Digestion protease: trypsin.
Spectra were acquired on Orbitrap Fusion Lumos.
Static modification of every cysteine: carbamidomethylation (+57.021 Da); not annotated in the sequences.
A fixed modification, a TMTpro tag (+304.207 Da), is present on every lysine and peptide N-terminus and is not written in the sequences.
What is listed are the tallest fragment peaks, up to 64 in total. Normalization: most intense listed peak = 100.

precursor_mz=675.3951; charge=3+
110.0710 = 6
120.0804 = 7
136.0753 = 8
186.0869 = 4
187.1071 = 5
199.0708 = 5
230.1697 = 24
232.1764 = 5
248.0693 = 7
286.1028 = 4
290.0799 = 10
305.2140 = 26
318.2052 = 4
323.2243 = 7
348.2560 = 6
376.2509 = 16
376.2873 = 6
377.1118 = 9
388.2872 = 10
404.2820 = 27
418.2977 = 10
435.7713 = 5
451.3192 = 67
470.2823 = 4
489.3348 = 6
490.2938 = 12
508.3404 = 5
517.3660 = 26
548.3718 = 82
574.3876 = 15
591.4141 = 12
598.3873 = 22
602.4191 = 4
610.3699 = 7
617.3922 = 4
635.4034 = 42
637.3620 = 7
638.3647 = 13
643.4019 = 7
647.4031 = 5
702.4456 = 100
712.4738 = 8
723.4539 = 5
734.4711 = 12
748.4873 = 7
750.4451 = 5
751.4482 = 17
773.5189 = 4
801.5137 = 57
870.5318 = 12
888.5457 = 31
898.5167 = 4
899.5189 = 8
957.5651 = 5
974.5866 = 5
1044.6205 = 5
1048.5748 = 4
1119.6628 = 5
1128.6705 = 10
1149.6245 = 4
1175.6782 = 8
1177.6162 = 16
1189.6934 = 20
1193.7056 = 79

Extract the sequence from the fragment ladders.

The precursor's neutral mass is 2023.163 Da, given m/z 675.3951 and charge 3+.

y ladder as read from the C-terminus, with water plus a proton (19.018) as the base:
y1 451.3192: +432.3014 = K(+304.21)
y2 548.3718: +97.0526 = P
y3 635.4034: +87.0316 = S
y4 734.4711: +99.0677 = V
Last y ion to whole peptide (MH+): 1289.70 = a stretch of undetermined residues

Here is the b series, read from the N-terminus and starting from a proton (1.007):
b1 404.2820: +403.2747 = V with the terminal +304.21
b2 517.3660: +113.0840 = L/I
b3 574.3876: +57.0216 = G
b4 702.4456: +128.0580 = Q
b5 801.5137: +99.0681 = V
b6 888.5457: +87.0320 = S
b7 1048.5748: +160.0291 = C(+57.02)
b8 1177.6162: +129.0414 = E

The complement of y 734.4711 lies 113.09 from b 1177.6162: L/I

We match the spectrum to VLGQVSCELVSPK, calculated mass 2023.163 Da. Caveat: nothing in these steps tells L from I.

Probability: 0.99
Peak identities:
- 451.3192: y1
- 548.3718: y2
- 635.4034: y3
- 318.2052: y3^2
- 734.4711: y4
- 404.2820: b1
- 517.3660: b2
- 574.3876: b3
- 702.4456: b4
- 801.5137: b5
- 888.5457: b6
- 1048.5748: b7
- 1177.6162: b8
- 617.3922: y3-H2O
- 870.5318: b6-H2O
- 376.2873: a1
- 773.5189: a5
- 1149.6245: a8
- 186.0869: int(GQ)
- 187.1071: int(VS)
- 248.0693: int(SC)
- 290.0799: int(CE)
- 377.1118: int(SCE)
- 305.2140: intact tag